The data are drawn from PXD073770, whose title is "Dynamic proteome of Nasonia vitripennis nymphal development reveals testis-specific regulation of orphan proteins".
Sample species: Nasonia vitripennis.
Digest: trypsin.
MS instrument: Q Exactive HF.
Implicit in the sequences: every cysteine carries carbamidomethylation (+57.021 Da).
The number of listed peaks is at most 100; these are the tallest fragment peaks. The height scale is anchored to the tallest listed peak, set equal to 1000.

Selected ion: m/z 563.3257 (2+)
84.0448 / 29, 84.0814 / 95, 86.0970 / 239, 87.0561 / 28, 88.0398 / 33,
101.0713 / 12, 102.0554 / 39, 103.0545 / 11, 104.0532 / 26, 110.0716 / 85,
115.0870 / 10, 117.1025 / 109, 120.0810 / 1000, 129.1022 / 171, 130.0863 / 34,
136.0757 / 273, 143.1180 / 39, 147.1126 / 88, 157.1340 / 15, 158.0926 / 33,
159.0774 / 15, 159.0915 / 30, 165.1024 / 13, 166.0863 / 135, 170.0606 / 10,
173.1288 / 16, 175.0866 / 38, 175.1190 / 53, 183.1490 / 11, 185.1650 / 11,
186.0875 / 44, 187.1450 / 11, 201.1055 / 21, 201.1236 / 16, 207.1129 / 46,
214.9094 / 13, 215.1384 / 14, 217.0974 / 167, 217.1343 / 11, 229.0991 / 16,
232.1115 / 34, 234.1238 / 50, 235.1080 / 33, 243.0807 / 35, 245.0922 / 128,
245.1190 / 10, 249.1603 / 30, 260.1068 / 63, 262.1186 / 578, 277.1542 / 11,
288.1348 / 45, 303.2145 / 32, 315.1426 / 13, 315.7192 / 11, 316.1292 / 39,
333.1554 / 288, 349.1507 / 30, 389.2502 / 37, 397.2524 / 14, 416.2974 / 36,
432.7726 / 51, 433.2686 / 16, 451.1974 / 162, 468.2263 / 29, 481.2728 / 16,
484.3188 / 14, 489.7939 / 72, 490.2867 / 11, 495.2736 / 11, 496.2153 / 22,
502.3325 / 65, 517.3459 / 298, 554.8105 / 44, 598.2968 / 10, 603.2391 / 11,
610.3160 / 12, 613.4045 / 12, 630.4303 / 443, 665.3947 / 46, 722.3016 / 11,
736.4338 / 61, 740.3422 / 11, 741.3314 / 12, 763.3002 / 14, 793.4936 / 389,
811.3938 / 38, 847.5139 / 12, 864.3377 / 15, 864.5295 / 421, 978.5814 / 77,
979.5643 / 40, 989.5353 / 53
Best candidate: FNAYITLRK
Probability correct: 99%
PTMs: none | Formula: C53H84N14O13 | Precursor error: +2.3 ppm | Backbone bonds with an ion: 8 of 8 | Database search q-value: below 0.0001 | Protein: 60S ribosomal protein L13 (100116342, K7IV97) | Position in protein: 176-184 | Neutral mass: 1124.637 Da | Residues the ladder does not order: none
Identified fragments: 84.0814: imm(K-NH3), 86.0970: imm(L/I), 87.0561: imm(N), 120.0810: imm(F), 129.1022: y1-H2O, 130.0863: y1-NH3, 136.0757: imm(Y), 147.1126: y1, 158.0926: internal-NA-CO, 186.0875: internal-NA, 187.1450: internal-IT-CO, 207.1129: internal-AY-CO, 215.1384: internal-IT, 234.1238: a2, 235.1080: internal-AY, 245.0922: b2-NH3, 249.1603: internal-YI-CO, 262.1186: b2, 277.1542: internal-YI, 303.2145: y2, 315.1426: b3-H2O, 315.7192: y5++, 316.1292: b3-NH3, 333.1554: b3, 349.1507: internal-NAY, 397.2524: y6++, 416.2974: y3, 432.7726: y7++, 468.2263: a4, 489.7939: y8++, 496.2153: b4, 517.3459: y4, 554.8105: prec-NH3++, 613.4045: y5-NH3, 630.4303: y5, 793.4936: y6, 864.5295: y7, 978.5814: y8